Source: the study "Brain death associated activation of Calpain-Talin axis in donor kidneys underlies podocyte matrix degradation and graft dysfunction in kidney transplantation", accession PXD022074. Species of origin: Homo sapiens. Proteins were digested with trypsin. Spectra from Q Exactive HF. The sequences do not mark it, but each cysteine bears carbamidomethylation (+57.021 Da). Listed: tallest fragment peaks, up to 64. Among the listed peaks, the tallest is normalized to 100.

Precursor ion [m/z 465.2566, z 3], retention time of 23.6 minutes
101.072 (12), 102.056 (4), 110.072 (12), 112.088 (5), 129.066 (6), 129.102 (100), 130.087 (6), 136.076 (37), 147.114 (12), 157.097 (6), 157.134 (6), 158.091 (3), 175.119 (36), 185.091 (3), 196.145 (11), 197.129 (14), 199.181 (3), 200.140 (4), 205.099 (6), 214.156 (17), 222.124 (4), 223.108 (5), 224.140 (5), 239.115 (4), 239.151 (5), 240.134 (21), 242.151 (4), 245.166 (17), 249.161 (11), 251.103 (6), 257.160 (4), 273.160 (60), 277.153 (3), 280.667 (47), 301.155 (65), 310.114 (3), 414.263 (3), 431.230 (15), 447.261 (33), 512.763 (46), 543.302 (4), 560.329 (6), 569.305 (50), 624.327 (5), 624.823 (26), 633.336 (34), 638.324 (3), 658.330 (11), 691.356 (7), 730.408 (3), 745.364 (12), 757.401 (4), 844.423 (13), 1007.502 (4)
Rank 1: KQIYSVDQTRR (99%)
Matched intensity: 52% | Bonds covered: 6 of 10 | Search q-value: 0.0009 | Protein match: 1-phosphatidylinositol 4,5-bisphosphate phosphodiesterase gamma-2 (PLCG2, P16885) | Observed mass: 1392.748 Da | Residues the ladder does not order: S5-D7, Q8-R10
Ion assignments: imm. Q at 101.07 | imm. R-NH3 at 112.09 | imm. Y at 136.08 | y1-NH3 at 158.09 | y1 at 175.12 | internal-QI-CO at 214.16 | internal-YS-CO at 223.11 | b2-H2O at 239.15 | b2-NH3 at 240.13 | internal-QI at 242.15 | internal-IY-CO at 249.16 | internal-YS at 251.10 | b2 at 257.16 | internal-IY at 277.15 | y4++ at 280.67 | y3-H2O at 414.26 | y7++ at 431.23 | y8++ at 512.76 | y4-NH3 at 543.30 | y4 at 560.33 | y9++ at 569.31 | y10-H2O++ at 624.33 | y10-NH3++ at 624.82 | y10++ at 633.34 | y5-NH3 at 658.33 | y6-NH3 at 757.40 | y7-NH3 at 844.42 | y8-NH3 at 1007.50